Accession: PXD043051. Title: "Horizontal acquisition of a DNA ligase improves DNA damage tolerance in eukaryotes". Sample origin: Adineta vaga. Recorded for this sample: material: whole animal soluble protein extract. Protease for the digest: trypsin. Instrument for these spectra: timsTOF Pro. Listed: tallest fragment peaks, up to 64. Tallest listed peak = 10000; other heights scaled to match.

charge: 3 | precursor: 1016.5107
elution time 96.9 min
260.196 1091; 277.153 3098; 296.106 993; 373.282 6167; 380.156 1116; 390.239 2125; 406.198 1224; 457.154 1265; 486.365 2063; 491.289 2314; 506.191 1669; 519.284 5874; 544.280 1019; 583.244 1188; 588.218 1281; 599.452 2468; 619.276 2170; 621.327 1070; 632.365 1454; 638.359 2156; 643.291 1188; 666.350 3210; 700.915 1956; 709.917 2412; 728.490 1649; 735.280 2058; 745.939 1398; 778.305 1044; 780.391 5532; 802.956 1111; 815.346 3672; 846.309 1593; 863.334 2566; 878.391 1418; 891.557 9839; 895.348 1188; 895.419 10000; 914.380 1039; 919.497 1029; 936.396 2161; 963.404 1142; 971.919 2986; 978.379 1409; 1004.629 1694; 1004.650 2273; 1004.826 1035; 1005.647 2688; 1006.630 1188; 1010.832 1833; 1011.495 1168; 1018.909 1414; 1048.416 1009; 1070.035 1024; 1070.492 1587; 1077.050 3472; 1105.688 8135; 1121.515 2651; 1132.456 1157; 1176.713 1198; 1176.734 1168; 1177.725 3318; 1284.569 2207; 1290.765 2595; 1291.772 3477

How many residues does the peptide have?
Peptide length = 25 residues.

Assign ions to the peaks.
y_2 = 260.196, b_2 = 277.153, y_3 = 373.282, b_3 = 390.239, internal IYE = 406.198, y_4 = 486.365, a_4 = 491.289, internal EFND = 506.191, b_4 = 519.284, y_5 = 599.452, a_5 = 638.359, b_5 = 666.350, y_12-H2O++ = 700.915, y_12++ = 709.917, y_6 = 728.490, internal PEYC(+57.02)NA = 735.280, b_6 = 780.391, b_7-NH3 = 878.391, y_7 = 891.557, b_7 = 895.419, y_8 = 1004.629, prec-NH3+++ = 1010.832, y_18++ = 1077.050, y_9 = 1105.688, b_9 = 1121.515, y_10 = 1176.734, b_10 = 1284.569, y_11 = 1290.765, y_11 isotope = 1291.772

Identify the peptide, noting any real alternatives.
YLIEFNDPEYC(+57.02)NAQNATIYELILLK (near certain)

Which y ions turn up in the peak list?
y2, y3, y4, y5, y6, y7, y8, y9, y10, y11, y12 and y18.

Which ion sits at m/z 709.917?
Ion y_12++ is the peak at m/z 709.917: the last 12 residues (QNATIYELILLK), charge 2+.

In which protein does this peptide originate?
NOC3-like protein (B2ZF82), residues 671 to 695.